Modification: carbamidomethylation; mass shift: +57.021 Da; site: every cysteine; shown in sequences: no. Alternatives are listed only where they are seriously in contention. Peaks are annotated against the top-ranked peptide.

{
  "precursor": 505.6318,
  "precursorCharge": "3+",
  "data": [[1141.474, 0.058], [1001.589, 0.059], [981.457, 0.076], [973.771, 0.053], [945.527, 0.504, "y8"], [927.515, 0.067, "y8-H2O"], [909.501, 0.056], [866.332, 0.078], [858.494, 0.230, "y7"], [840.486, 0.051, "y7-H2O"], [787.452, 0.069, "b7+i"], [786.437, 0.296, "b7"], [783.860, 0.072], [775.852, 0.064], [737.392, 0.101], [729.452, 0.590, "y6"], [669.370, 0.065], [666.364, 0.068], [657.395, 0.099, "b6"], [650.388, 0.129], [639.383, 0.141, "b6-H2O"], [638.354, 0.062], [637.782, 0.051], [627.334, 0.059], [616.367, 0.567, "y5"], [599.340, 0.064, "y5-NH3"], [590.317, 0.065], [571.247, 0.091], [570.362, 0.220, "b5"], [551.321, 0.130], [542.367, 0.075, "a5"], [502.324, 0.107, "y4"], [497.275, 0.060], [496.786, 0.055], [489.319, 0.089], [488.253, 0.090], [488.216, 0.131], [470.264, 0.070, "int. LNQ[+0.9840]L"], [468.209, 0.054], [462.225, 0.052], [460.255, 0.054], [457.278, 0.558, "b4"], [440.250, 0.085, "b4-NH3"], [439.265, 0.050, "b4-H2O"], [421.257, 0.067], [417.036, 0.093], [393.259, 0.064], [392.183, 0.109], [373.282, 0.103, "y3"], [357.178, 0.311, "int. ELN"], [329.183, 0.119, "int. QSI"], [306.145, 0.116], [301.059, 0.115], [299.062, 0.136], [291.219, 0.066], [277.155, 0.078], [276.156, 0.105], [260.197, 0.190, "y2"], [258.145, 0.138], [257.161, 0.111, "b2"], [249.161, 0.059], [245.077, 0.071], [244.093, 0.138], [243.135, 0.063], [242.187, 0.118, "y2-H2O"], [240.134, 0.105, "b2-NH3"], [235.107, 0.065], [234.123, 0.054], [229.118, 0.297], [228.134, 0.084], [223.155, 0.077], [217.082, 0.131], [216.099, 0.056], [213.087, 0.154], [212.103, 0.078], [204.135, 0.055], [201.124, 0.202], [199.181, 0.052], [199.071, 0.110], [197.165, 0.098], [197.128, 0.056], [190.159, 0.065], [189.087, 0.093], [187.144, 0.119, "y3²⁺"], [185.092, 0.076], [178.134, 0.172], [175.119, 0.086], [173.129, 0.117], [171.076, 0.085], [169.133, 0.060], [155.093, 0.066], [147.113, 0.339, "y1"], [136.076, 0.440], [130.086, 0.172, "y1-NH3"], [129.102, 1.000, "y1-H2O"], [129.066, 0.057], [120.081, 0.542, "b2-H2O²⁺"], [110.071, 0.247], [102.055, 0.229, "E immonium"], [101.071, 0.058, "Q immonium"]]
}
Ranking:
  KQSILSELNQ[+0.9840]LLK: good, 85%
  KQSILSELN[+0.9840]QLLK: speculative, 15%
The site of the modification is ambiguous.
Formula: C67H119N17O22 | Calculated monoisotopic mass: 1513.8716 Da | Precursor error: +1.3 ppm | Backbone bonds with an ion: 10 of 12

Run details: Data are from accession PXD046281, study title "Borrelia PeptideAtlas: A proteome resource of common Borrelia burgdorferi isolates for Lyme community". Sample origin: Borreliella burgdorferi. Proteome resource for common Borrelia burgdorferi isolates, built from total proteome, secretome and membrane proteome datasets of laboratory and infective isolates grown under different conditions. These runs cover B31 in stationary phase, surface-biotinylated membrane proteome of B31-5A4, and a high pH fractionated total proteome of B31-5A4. Sample details: run type: fraction series; strain: B31-5A4; extract: total proteome, high pH reversed-phase fractionation; fraction: fraction 10.